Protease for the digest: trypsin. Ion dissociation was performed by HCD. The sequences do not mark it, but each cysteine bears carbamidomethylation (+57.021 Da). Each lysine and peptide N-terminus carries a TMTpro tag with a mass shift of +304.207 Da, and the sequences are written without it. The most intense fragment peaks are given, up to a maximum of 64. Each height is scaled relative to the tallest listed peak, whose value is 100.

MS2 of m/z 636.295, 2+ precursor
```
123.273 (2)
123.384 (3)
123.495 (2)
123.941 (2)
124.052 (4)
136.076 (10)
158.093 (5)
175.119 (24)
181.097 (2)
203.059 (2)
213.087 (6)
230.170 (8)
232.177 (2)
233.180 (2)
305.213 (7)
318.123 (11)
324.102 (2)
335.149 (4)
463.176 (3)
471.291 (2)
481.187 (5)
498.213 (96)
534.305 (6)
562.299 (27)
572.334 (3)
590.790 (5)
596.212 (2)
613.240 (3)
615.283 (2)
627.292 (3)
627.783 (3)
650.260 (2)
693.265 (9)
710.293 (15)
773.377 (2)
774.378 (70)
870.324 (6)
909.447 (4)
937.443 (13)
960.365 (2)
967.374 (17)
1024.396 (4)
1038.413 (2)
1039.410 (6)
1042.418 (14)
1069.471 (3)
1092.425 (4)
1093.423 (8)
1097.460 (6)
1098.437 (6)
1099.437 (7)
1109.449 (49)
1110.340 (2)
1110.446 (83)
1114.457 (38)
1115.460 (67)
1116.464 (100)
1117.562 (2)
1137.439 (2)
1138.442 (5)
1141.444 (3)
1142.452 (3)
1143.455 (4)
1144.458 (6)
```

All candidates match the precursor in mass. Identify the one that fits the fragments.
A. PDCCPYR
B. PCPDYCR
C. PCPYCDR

PCPDYCR, labeled B.

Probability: 99%
Labelled peaks: 136.08 immonium Y; 158.09 y1-17; 175.12 y1; 305.21 tag ion; 318.12 y2-17; 335.15 y2; 481.19 y3-17; 498.21 y3; 534.31 a2; 562.30 b2; 596.21 y4-17; 613.24 y4; 627.29 p-18(2+); 627.78 p-17(2+); 693.27 y5-17; 710.29 y5; 774.38 b4; 870.32 y6; 909.45 a5; 937.44 b5